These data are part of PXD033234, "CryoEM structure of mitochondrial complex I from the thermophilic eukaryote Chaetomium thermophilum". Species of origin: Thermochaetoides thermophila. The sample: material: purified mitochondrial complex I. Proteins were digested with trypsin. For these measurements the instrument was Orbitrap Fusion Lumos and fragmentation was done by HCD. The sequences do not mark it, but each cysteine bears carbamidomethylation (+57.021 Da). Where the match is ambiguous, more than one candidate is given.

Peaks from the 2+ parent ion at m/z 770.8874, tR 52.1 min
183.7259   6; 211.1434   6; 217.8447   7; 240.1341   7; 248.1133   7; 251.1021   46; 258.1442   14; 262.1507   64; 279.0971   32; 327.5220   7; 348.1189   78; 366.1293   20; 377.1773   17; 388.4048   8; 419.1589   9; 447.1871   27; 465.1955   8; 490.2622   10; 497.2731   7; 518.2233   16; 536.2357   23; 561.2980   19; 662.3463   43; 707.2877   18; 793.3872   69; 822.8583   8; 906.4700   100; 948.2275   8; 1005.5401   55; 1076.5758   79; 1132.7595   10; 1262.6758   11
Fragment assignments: 240.1341 -> SVA-H2O internal, 251.1021 -> a2, 258.1442 -> SVA internal, 262.1507 -> y2, 279.0971 -> b2, 348.1189 -> b3-H2O, 366.1293 -> b3, 377.1773 -> y3, 447.1871 -> b4-H2O, 465.1955 -> b4, 490.2622 -> y4, 518.2233 -> b5-H2O, 536.2357 -> b5, 561.2980 -> y5, 662.3463 -> y6, 793.3872 -> y7, 906.4700 -> y8, 1005.5401 -> y9, 1076.5758 -> y10, 1262.6758 -> y12
First choice: DYSVAVLMTALDSR
Est. probability: 99%
Other possibilities: nothing close
PTMs: none
Calculated mass: 1539.7603 Da
Precursor error: -0.0 ppm
Share of listed intensity explained: 88%
Bond coverage: 11 of 13
Protein: Gamma subunit-like protein (CTHT_0045210, G0S9B3)
Residues: 67-80
Taxon: Chaetomium thermophilum
Order taken from the database: D1-Y2, S13-R14